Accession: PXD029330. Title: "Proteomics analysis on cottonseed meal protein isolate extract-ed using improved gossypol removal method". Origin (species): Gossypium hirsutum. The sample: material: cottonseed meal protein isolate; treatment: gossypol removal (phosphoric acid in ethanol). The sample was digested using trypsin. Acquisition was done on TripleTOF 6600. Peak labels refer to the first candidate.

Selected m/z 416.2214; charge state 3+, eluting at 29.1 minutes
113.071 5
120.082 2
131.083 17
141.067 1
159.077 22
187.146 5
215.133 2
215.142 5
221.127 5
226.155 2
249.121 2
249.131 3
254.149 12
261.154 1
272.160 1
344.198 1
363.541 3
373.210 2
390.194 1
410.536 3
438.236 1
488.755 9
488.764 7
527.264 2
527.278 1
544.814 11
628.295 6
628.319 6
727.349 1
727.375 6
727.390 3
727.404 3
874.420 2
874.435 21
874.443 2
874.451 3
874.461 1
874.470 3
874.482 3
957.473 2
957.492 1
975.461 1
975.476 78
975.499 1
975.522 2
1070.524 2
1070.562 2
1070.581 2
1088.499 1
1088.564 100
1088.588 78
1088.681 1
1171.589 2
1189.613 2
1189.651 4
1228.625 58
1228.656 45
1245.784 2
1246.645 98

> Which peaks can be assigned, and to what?
261.154  y2
131.083  y2^2
390.194  y3
527.264  y4
628.295  y5
727.375  y6
874.443  y7
975.499  y8
1088.564  y9
1189.613  y10
159.077  b2
272.160  b3
373.210  b4
957.473  y8-H2O
1070.562  y9-H2O
1171.589  y10-H2O
141.067  b2-H2O
254.149  b3-H2O
410.536  p-NH3^3
1246.645  p
120.082  imm(F)

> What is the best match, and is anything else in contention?
GTITFVTHENK
Estimated confidence: 99%
Other contenders: none